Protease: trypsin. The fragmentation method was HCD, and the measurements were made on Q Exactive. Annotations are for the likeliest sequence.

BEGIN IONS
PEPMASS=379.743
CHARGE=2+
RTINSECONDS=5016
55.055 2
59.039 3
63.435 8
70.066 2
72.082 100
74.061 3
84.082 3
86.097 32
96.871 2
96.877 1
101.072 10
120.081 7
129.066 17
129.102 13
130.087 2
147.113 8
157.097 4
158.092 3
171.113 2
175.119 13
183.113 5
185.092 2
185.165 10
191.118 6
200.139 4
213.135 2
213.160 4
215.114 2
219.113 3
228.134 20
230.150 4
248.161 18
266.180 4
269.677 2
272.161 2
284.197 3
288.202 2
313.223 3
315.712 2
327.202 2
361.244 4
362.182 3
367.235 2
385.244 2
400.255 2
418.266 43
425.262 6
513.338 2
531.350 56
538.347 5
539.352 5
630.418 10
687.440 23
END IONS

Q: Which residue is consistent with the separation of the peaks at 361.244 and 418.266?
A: The two peaks differ by 57.022; this matches glycine (G), residue mass 57.021.

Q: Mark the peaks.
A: y1 +K (147.113), y2 +T (248.161), y3 +L (361.244), y4 +G (418.266), y5 +I (531.350), y5^2 (266.180), y6 +V (630.418), y6^2 (315.712), y7 +G (687.440), b2 +AG (129.066), b3 +V (228.134), y1-H2O (129.102), y1-NH3 (130.087), y2-H2O (230.150), y4-H2O (400.255), y5-H2O (513.338), a2 (101.072), a3 (200.139), GV internal (157.097), IG internal (171.113), VI-CO internal (185.165), VI internal (213.160), GLT internal (272.161), IGL internal (284.197), GVIG internal (327.202), IGLT internal (385.244), V immonium (72.082), T immonium (74.061), K-NH3 immonium (84.082), L/I immonium (86.097)

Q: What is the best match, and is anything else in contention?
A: AGVIGLTK [near certain, 99%]

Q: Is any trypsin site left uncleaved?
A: Missed cleavages: none.

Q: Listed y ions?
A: y1, y2, y3, y4, y5, y6 and y7.

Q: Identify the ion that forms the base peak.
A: Identity of m/z 72.082: V immonium - the immonium ion of valine.